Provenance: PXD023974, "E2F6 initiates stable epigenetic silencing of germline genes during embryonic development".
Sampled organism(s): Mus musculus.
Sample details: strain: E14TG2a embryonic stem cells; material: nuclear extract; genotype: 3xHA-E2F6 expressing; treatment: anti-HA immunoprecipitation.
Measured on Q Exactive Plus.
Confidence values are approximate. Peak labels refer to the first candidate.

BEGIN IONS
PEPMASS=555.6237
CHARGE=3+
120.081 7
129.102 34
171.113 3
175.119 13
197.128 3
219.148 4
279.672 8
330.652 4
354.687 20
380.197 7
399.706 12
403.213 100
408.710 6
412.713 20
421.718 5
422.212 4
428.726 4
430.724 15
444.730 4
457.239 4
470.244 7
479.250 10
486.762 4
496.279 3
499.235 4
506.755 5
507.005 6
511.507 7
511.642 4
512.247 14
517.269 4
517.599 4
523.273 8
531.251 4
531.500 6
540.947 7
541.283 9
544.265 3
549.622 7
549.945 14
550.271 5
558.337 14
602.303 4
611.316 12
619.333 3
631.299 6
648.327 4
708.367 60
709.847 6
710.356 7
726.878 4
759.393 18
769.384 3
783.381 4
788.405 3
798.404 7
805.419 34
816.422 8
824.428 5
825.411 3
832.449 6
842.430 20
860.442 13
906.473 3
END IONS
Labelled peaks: 175.119 y1 | 512.247 y4 | 611.316 y5 | 708.367 y6 | 354.687 y6^2 | 805.419 y7 | 403.213 y7^2 | 906.473 y8 | 631.299 b5 | 759.393 b6 | 380.197 b6^2 | 860.442 b7 | 430.724 b7^2 | 479.250 b8^2 | 444.730 y8-18^2 | 602.303 y11-17^2 | 842.430 b7-18 | 421.718 b7-18^2 | 422.212 b7-17^2 | 470.244 b8-18^2 | 832.449 a7 | 549.622 precursor-18^3 | 549.945 precursor-17^3 | 197.128 PV internal | 457.239 PPVY internal | 550.271 precursor-17^3 13C
Suggested sequence: KC[+57.0215]RGEKTPPVYSSR, 99%
PTMs: carbamidomethylation on C2; Theoretical neutral mass: 1663.8464 Da; Mass error: +1.7 ppm; Intensity explained: 62%; Cleavages seen: 7 of 13; Protein match: MAX gene-associated protein (Mga, A2AWL7); Residues: 1374-1387; Protein's organism: Mus musculus; Neutral mass: 1663.849 Da